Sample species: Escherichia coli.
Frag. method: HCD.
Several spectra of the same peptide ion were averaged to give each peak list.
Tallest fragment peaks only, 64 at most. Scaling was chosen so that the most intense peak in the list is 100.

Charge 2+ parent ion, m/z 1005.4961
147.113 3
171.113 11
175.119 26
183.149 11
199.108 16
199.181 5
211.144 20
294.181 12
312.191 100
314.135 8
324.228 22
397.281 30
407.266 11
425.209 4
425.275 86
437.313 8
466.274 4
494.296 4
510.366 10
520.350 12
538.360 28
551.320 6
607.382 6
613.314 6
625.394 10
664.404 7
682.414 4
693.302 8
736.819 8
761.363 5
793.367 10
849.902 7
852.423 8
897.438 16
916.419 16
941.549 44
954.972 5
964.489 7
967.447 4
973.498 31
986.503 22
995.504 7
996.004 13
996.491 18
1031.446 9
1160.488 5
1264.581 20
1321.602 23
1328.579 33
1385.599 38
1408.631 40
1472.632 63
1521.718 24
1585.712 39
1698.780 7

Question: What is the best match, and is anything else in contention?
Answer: TPLIISGPAEDSSEM(+15.99)YKR (confidence 0.99)

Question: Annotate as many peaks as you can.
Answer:
- y1, 175.119
- y3, 466.274
- y4, 613.314
- y7, 916.419
- y8, 1031.446
- y9, 1160.488
- y11, 1328.579
- y12, 1385.599
- y12^2+, 693.302
- y13, 1472.632
- y13^2+, 736.819
- y14, 1585.712
- y14^2+, 793.367
- y15^2+, 849.902
- y17^2+, 954.972
- b2, 199.108
- b3, 312.191
- b4, 425.275
- b5, 538.360
- b6, 625.394
- b7, 682.414
- y7-64, 852.423
- y8-64, 967.447
- y11-64, 1264.581
- y12-64, 1321.602
- y13-64, 1408.631
- y14-64, 1521.718
- y14-64^2+, 761.363
- y16-18^2+, 897.438
- b3-18, 294.181
- b4-18, 407.266
- b5-18, 520.350
- b6-18, 607.382
- b7-18, 664.404
- a2, 171.113
- a4, 397.281
- a5, 510.366
- parent-64^2+, 973.498
- parent-18^2+, 996.491
- internal-PL-28, 183.149
- internal-PL, 211.144
- internal-PLI, 324.228
- internal-PLII, 437.313